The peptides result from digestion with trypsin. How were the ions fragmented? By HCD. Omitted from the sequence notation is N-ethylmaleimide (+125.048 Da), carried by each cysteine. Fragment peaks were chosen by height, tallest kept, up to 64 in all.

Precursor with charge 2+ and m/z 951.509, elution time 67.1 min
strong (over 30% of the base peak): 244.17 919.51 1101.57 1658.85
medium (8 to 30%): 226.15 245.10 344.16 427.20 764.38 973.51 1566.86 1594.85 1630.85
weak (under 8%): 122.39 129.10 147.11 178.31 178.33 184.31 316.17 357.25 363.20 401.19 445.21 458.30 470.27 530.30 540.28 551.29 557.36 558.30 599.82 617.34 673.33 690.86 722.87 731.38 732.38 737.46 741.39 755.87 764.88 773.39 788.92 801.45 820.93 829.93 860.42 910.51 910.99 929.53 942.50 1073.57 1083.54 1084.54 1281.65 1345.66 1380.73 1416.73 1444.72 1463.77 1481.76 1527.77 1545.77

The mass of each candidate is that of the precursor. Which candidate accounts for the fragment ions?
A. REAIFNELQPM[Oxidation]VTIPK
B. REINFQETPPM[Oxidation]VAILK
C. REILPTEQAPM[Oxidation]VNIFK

Choice A (REAIFNELQPM[Oxidation]VTIPK).

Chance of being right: 0.99
Assignments:
129.10  y1-H2O
147.11  y1
226.15  y2-H2O
244.17  y2
245.10  internal PM[Oxidation]
344.16  internal PM[Oxidation]V
357.25  y3
445.21  internal PM[Oxidation]VT
458.30  y4
470.27  b4
551.29  b9^2+
557.36  y5
558.30  internal PM[Oxidation]VTI
599.82  b10^2+
617.34  b5
673.33  b11^2+
722.87  b12^2+
731.38  b6
737.46  y7-CH4SO
764.38  b13-H2O^2+
764.88  b13-NH3^2+
773.39  b13^2+
801.45  y7
820.93  b14-H2O^2+
829.93  b14^2+
860.42  b7
919.51  prec-CH4SO^2+
942.50  prec-H2O^2+
973.51  b8
1073.57  a9
1084.54  b9-NH3
1101.57  b9
1281.65  b11-CH4SO
1345.66  b11
1380.73  b12-CH4SO
1416.73  a12
1444.72  b12
1481.76  b13-CH4SO
1527.77  b13-H2O
1545.77  b13
1594.85  b14-CH4SO
1630.85  a14
1658.85  b14